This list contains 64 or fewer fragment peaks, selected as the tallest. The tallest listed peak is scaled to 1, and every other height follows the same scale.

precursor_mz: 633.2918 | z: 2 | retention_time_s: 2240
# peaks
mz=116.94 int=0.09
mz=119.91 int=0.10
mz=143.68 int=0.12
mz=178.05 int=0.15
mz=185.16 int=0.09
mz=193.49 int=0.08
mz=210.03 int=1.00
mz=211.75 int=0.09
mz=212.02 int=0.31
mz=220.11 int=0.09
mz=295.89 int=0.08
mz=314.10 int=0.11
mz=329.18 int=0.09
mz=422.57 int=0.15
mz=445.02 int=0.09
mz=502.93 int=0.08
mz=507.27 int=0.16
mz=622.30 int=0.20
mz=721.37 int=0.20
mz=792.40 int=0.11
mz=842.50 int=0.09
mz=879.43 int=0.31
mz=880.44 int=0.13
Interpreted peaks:
m/z 507.27: y4
m/z 622.30: y5 +D
m/z 721.37: y6 +V
m/z 792.40: y7 +A
m/z 879.43: y8 +S
Proposed sequence: AADESAVDFANR
Confidence: 0.90
Also possible: none in contention
Modifications: none | Monoisotopic mass: 1264.5684 Da | Mass error: +0.5 ppm | Cleavages seen: 5 of 11 | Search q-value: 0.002 | Order not fixed by the main ion series: A1-E4, F9-R12

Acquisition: Digestion protease: trypsin. Acquisition: HCD on Q Exactive.